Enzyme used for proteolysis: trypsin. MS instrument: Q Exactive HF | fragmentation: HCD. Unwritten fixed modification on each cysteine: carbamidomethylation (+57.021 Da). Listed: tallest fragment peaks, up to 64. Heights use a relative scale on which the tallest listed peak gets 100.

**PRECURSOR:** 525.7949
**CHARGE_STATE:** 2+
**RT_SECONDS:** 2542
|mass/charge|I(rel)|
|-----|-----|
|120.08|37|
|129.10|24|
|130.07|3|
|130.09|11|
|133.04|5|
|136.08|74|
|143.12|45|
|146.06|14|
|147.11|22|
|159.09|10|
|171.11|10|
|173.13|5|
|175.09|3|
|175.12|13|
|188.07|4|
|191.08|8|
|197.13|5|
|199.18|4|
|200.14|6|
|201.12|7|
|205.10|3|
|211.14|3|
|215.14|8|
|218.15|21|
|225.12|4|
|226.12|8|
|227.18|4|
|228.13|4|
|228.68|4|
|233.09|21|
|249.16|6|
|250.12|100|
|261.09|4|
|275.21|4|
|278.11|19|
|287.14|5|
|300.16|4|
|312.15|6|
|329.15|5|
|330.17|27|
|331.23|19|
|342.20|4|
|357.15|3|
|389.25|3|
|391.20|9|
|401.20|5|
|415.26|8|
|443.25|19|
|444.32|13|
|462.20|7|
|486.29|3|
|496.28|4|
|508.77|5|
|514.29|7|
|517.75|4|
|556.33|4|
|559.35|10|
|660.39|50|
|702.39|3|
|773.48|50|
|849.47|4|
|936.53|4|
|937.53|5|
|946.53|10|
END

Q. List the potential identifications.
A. NYLTDILAK
Chance of being right: 0.99

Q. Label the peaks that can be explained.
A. 129.10 is y1-H2O; 130.09 is y1-NH3; 136.08 is imm Y; 147.11 is y1; 197.13 is int LT-H2O; 199.18 is int IL-CO; 200.14 is y2-H2O; 201.12 is y2-NH3; 215.14 is int LT; 218.15 is y2; 227.18 is int IL; 250.12 is a2; 261.09 is b2-NH3; 278.11 is b2; 312.15 is int LTD-H2O; 330.17 is int LTD; 331.23 is y3; 342.20 is int DIL; 391.20 is b3; 443.25 is int LTDI; 444.32 is y4; 559.35 is y5; 660.39 is y6; 773.48 is y7

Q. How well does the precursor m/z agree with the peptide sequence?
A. From the calculated m/z, 525.7951, an error of -0.4 ppm follows.

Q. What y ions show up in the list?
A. y1, y2, y3, y4, y5, y6 and y7.

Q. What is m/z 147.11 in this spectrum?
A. The peak at m/z 147.11 comes from y1, that is, the last residue (K), charge 1+.